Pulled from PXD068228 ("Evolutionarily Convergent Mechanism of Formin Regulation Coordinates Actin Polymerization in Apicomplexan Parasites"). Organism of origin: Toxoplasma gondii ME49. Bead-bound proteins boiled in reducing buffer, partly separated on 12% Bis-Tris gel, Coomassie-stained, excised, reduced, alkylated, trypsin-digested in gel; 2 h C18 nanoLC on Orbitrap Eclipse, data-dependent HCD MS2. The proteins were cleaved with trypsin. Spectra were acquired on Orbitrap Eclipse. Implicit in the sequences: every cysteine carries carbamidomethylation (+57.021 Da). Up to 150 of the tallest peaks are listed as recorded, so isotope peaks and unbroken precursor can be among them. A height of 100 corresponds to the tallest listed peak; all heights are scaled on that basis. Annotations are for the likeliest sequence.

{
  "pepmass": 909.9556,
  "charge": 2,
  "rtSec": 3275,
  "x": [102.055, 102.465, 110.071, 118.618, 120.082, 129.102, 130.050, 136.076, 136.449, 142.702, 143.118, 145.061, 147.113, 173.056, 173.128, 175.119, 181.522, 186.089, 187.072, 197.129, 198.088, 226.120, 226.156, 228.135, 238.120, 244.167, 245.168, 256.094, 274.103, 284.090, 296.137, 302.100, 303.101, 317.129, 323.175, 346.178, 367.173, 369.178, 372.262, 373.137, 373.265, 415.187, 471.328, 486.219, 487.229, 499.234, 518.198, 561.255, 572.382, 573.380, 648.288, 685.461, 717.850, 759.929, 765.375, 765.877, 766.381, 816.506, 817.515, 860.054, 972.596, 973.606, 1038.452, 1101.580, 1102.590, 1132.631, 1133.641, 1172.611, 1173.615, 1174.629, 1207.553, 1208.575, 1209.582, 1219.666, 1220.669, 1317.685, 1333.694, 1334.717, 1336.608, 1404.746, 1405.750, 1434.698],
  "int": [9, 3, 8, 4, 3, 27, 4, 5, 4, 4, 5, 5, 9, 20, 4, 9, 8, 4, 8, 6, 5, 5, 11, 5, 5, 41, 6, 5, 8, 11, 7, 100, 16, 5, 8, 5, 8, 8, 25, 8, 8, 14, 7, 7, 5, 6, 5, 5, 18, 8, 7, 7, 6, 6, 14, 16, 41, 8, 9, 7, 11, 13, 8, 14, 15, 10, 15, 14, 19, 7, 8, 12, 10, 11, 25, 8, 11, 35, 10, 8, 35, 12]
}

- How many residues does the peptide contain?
  Its length is 17 residues.

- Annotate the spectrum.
  y1 +K: 147.11
y2 +P: 244.17
y3 +K: 372.26
y4 +V: 471.33
y5 +T: 572.38
y6 +I: 685.46
y7 +M: 816.51
y9 +GV: 972.60
y10 +C: 1132.63
y11 +S: 1219.67
y12 +N: 1333.69
y13 +A: 1404.75
b2 +DG: 173.06
b3 +E: 302.10
b4 +I: 415.19
b5 +A: 486.22
y1-H2O: 129.10
y2-H2O: 226.16
b3-H2O: 284.09
a2: 145.06
a3: 274.10
int(CGV): 317.13
imm(E): 102.06
y2 iso1: 245.17
b3 iso1: 303.10
y3 iso1: 373.27
y5 iso1: 573.38
y9 iso1: 973.61

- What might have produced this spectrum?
  DGEIANSCGVMITVKPK 99%

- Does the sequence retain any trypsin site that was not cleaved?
  It has none.

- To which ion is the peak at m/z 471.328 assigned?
  m/z 471.328 is due to y4, that is, the last 4 residues (VKPK), charge 1+.